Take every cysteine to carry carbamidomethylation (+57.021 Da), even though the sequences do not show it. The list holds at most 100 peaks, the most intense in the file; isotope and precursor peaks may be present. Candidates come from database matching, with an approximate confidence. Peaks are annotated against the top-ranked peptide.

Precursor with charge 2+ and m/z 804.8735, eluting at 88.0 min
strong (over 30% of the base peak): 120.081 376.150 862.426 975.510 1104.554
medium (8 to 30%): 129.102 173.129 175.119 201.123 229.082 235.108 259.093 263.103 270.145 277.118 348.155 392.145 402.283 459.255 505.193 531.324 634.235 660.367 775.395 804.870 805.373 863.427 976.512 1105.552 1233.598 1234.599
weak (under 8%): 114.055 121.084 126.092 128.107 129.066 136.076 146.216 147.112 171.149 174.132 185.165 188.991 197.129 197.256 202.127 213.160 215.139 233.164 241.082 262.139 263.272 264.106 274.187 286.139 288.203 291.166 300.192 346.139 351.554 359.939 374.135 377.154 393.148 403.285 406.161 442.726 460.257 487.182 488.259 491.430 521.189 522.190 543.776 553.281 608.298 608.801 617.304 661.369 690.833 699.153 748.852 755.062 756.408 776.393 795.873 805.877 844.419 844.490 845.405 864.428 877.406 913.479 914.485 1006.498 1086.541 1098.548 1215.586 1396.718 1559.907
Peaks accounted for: 120.081 -> immonium F, 862.426 -> y7, 975.510 -> y8, 376.150 -> b3, 1104.554 -> y9, 505.193 -> b4, 863.427 -> y7 M+1, 1233.598 -> y10, 173.129 -> internal LS-28, 976.512 -> y8 M+1, 348.155 -> a3, 660.367 -> y5, 775.395 -> y6, 277.118 -> internal FE, 229.082 -> b2, 1105.552 -> y9 M+1, 201.123 -> internal LS, 235.108 -> internal DF-28, 804.870 -> precursor^2, 175.119 -> y1, 259.093 -> internal EE, 634.235 -> b5, 263.103 -> internal DF, 805.373 -> precursor^2 M+1, 392.145 -> internal DFE, 1234.599 -> y10 M+1, 531.324 -> y4, 402.283 -> y3, 274.187 -> y2, 1086.541 -> y9-18, 121.084 -> immonium F M+1, 521.189 -> internal DFEE, 174.132 -> internal LS-28 M+1, 617.304 -> y10^2, 406.161 -> internal FEE, 776.393 -> y6 M+1, 488.259 -> y8^2, 241.082 -> internal EE-18, 1215.586 -> y10-18, 690.833 -> y11^2, 114.055 -> b1, 377.154 -> b3 M+1, 805.877 -> precursor^2 M+2, 202.127 -> internal LS M+1, 661.369 -> y5 M+1, 543.776 -> y9-18^2, 844.419 -> y7-18, 403.285 -> y3 M+1, 374.135 -> internal DFE-18, 845.405 -> y7-17, 795.873 -> precursor-18^2, 393.148 -> internal DFE M+1, 608.298 -> y10-18^2, 864.428 -> y7 M+2, 522.190 -> internal DFEE M+1, 264.106 -> internal DF M+1, 608.801 -> y10-18^2 M+1, 487.182 -> b4-18
Interpretation: [+42.0106]-ADFEELSDEEKVR, probability 99%
Mods: acetylation on the N-terminus; Formula: C68H105N17O28; Monoisotopic mass: 1607.7315 Da; Error: +0.6 ppm; Share of listed intensity explained: 83%; Bond coverage: 12 of 12; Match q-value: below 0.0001; Source protein: F-actin-capping protein subunit alpha (CAPZA1, E6ZF12); Protein positions: 2-14; Taxon: Dicentrarchus labrax; Observed mass: 1607.732 Da; Residues the ladder does not order: none

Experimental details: The sample material stems from Dicentrarchus labrax. Conditions of this sample: material: liver; time: 85 days of feeding. Proteolysis was carried out with trypsin. What were the spectra measured on? Q Exactive.